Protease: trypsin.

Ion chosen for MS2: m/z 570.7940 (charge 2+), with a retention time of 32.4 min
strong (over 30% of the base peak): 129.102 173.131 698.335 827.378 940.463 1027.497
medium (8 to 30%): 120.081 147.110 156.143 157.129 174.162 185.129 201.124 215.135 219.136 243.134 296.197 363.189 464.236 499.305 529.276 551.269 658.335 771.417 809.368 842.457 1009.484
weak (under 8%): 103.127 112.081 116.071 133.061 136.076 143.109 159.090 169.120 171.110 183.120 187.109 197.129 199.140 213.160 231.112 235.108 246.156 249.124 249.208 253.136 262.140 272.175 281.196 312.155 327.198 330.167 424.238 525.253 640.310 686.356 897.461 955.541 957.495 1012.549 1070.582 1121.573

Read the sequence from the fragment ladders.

Precursor m/z = 570.7940, charge = 2+, neutral mass = 1139.573 Da.

Start at 19.018 (water plus a proton) and follow the y series from the C-terminus:
y2 262.140: +243.122 = possibly D + K, or R + S (order not shown)
y3 363.189: +101.049 = T
y4 464.236: +101.047 = T
y5 551.269: +87.033 = S
y6 698.335: +147.066 = F
y7 827.378: +129.043 = E
y8 940.463: +113.085 = L/I
y9 1027.497: +87.034 = S
Remaining mass between the last y ion and MH+: 113.08 = L/I

So far the sequence reads LSLEFSTT(243.122 Da), with masses in place of the unread parts. Any L could be I.

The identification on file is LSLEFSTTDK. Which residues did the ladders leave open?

Gap 243.122 -> DK (243.122)
Calculated mass 1139.571 Da; observed 1139.573 Da.

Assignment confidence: almost certain, 99%
Peak assignments: 120.081 = imm(F) | 129.102 = y1-H2O | 173.131 = a2 | 201.124 = b2 | 235.108 = internal FS | 243.134 = internal LE | 262.140 = y2 | 296.197 = b3-H2O | 312.155 = internal SLE-H2O | 330.167 = internal SLE | 363.189 = y3 | 464.236 = y4 | 551.269 = y5 | 698.335 = y6 | 809.368 = y7-H2O | 827.378 = y7 | 940.463 = y8 | 1009.484 = y9-H2O | 1027.497 = y9